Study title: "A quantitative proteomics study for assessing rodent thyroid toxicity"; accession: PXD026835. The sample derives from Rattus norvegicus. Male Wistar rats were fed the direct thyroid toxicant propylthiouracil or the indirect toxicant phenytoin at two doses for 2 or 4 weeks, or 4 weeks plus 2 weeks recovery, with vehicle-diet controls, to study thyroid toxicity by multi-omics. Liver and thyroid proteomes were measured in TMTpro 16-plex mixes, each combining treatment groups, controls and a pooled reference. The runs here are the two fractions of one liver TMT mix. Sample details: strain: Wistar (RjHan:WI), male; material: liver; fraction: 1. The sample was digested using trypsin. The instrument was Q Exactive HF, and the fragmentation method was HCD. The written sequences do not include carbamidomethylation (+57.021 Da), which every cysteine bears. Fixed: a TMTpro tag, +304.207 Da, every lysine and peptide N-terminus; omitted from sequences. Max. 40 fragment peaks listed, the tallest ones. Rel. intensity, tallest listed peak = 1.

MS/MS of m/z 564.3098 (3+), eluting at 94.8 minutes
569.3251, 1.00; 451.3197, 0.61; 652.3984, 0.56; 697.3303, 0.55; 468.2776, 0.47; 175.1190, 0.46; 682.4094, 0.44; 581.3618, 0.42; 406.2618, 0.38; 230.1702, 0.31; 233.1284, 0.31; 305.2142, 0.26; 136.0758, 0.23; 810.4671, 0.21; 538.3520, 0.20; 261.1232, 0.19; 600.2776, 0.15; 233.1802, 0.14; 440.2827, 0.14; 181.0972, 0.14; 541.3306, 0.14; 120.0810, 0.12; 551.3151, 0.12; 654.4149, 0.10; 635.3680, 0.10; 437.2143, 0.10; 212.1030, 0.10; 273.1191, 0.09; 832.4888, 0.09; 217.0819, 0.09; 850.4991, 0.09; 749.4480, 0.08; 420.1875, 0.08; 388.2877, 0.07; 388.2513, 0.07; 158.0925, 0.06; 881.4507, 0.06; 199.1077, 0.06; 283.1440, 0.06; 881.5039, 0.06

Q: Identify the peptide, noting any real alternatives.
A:
* TYLQALPYFDR	99%

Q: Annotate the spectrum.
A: {"y(1)+": 175.1190, "y(3)+": 437.2143, "y(4)+": 600.2776, "y(5)+": 697.3303, "y(7)+": 881.4507, "b(1)+": 406.2618, "b(2)+": 569.3251, "b(3)+": 682.4094, "b(4)+": 810.4671, "b(5)+": 881.5039, "y(1)-NH3+": 158.0925, "y(2)-NH3+": 273.1191, "y(3)-NH3+": 420.1875, "b(2)-H2O+": 551.3151, "a(2)+": 541.3306, "a(3)+": 654.4149, "PY-CO internal": 233.1284, "PY internal": 261.1232, "imm(F)": 120.0810, "imm(Y)": 136.0758, "whole tag": 305.2142}

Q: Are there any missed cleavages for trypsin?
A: None were missed.

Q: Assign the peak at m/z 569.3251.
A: The peak at m/z 569.3251 is b(2)+: the first 2 residues (TY), charge 1+.

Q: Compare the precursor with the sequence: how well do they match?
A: The computed m/z is 564.3090; the error is therefore +1.5 ppm.

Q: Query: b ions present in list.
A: b1, b2, b3, b4 and b5.